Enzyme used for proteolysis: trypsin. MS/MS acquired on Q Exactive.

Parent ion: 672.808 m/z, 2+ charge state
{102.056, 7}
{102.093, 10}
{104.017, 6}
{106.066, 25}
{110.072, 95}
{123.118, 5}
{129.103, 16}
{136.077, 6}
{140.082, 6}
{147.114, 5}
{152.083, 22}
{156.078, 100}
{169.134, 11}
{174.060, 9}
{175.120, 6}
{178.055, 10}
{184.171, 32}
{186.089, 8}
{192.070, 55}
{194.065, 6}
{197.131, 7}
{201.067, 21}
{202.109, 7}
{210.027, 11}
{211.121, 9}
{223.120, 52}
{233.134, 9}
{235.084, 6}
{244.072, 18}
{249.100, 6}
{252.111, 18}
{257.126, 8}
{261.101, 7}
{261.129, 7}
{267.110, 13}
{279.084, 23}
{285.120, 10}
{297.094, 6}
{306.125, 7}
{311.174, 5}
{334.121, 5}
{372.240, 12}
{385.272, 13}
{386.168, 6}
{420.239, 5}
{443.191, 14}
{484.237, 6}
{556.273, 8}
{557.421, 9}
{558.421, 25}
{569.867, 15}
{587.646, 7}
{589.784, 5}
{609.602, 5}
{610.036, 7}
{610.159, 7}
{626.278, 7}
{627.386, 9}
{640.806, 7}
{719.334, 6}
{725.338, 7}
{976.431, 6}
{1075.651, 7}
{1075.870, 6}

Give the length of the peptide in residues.
A total of 11 residues.

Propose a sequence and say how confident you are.
1. M(+15.99)LNHNYIGTEH, probability 0.99

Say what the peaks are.
156.078 (y1); 285.120 (y2); 386.168 (y3); 443.191 (y4); 556.273 (y5); 719.334 (y6); 261.129 (b2); 626.278 (b5); 267.110 (y2-H2O); 197.131 (b2-CH4SO); 311.174 (b3-CH4SO); 725.338 (b6-CH4SO); 233.134 (a2); 640.806 (prec-CH4SO++); 102.056 (Imm-E); 110.072 (Imm-H); 136.077 (Imm-Y)

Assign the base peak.
m/z: 156.078 | Ion: y1 | Description: the last residue (H), charge 1+

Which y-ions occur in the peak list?
y1, y2, y3, y4, y5 and y6.

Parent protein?
ATP-dependent Clp protease ATP-binding subunit ClpC1 (clpC1, A0R574), residues 22 to 32.